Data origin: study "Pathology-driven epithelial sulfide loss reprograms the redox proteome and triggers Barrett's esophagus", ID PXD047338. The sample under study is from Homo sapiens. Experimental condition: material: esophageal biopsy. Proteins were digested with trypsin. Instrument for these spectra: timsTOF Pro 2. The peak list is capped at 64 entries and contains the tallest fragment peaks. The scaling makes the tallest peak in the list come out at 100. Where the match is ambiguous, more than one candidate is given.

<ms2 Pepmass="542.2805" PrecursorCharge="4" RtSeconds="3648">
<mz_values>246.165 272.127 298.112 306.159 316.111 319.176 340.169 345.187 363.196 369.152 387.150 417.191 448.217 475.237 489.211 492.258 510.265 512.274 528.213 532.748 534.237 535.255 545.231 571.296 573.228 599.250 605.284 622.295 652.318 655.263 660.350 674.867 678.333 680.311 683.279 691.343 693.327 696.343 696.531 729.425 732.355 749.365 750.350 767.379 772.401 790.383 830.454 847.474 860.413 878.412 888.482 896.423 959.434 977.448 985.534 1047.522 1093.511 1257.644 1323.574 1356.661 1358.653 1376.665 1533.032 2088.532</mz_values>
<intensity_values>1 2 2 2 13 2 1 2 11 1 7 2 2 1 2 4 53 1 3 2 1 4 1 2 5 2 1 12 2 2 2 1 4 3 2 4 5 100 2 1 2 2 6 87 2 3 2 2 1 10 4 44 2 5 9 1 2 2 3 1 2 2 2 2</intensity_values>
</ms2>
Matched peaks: 535.255 = y4, 622.295 = y5, 693.327 = y6, 790.383 = y7, 830.454 = b8, 1093.511 = y10-H2O
Call: TSGFRPIAKPAYSPASWSSR [0.90]
Mods: none
Chemical formula: C98H148N28O28
Calculated monoisotopic mass: 2165.1018 Da
Intensity explained: 6%
Cleavages seen: 5 of 19
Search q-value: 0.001
Species: Homo sapiens
Precursor neutral mass: 2165.093 Da
Looks chimeric with: DAEAWFTSR (2+, m/z 541.75): 316.111 = b3, 363.196 = y3, 387.150 = b4, 510.265 = y4, 573.228 = b5, 696.343 = y5, 767.379 = y6, 896.423 = y7